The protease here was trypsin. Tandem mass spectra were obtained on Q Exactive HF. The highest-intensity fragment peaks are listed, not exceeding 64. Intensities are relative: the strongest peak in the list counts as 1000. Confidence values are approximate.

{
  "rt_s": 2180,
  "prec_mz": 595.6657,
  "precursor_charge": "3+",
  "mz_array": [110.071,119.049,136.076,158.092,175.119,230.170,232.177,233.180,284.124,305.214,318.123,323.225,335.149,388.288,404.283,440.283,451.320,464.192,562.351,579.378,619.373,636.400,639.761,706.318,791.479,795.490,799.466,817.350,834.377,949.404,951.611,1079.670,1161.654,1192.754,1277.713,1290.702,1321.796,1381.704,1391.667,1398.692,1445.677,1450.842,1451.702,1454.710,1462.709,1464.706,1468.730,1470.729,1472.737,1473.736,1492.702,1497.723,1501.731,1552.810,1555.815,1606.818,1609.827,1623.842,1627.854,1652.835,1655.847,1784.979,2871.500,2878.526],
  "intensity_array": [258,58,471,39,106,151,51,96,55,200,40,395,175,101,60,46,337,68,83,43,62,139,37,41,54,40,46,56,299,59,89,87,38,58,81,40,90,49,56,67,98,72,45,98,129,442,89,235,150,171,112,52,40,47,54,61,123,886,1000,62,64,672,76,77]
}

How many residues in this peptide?
The peptide is 9 residues long.

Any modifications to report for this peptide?
Yes; a TMTpro tag on the N-terminus, a TMTpro tag on K2 and carbamidomethylation on C8.

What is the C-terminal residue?
R, that is, arginine.

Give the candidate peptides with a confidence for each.
1. [+304.2071]-VK[+304.2071]DQLEEC[+57.0215]R [0.99]

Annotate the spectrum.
{"y(1)-NH3": 158.092, "y(1)": 175.119, "intact tag": 305.214, "y(2)-NH3": 318.123, "y(2)": 335.149, "b(1)": 404.283, "y(3)": 464.192, "y(5)": 706.318, "y(6)-NH3": 817.350, "y(6)": 834.377, "y(7)": 949.404, "b(3)": 951.611, "b(4)": 1079.670, "b(5)": 1192.754, "b(6)": 1321.796, "y(8)": 1381.704, "b(7)": 1450.842, "precursor": 1784.979}

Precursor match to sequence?
m/z (calc) = 595.6655; error = +0.3 ppm.

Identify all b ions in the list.
b1, b3, b4, b5, b6 and b7.